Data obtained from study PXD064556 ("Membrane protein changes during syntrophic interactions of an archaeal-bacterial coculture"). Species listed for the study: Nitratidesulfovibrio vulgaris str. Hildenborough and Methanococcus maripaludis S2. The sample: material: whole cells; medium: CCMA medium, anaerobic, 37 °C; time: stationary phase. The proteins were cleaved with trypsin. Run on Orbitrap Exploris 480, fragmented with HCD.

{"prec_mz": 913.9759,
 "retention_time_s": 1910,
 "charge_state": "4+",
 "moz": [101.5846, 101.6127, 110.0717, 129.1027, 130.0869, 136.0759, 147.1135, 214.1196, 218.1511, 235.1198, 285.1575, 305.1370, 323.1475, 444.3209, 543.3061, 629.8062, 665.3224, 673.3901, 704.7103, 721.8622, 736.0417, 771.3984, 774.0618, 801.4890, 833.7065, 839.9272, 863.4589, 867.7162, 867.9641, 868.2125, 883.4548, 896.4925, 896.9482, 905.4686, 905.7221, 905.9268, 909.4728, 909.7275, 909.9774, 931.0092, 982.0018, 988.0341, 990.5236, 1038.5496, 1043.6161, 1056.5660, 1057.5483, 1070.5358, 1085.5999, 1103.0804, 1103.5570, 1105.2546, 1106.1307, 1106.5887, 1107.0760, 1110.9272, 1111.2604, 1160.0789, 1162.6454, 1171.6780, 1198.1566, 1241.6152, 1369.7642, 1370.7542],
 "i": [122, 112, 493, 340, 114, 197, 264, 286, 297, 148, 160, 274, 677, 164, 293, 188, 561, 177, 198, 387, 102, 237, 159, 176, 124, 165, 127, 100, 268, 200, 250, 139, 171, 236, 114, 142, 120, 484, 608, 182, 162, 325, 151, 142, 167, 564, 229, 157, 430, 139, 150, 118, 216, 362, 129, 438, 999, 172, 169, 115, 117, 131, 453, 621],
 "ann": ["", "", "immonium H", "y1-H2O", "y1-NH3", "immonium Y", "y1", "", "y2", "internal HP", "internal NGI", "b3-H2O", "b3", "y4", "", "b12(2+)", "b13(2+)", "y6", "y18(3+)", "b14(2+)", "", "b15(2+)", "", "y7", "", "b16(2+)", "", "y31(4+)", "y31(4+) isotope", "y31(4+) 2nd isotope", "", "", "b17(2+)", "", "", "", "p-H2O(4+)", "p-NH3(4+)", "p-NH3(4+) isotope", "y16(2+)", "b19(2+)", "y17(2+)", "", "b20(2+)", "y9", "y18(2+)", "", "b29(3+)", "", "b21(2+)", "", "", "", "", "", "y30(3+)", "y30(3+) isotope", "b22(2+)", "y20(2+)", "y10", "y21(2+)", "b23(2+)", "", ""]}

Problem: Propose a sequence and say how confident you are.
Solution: NAHPHKSNDGSLAIVHNGIIENYQELKNDLLAK 0.90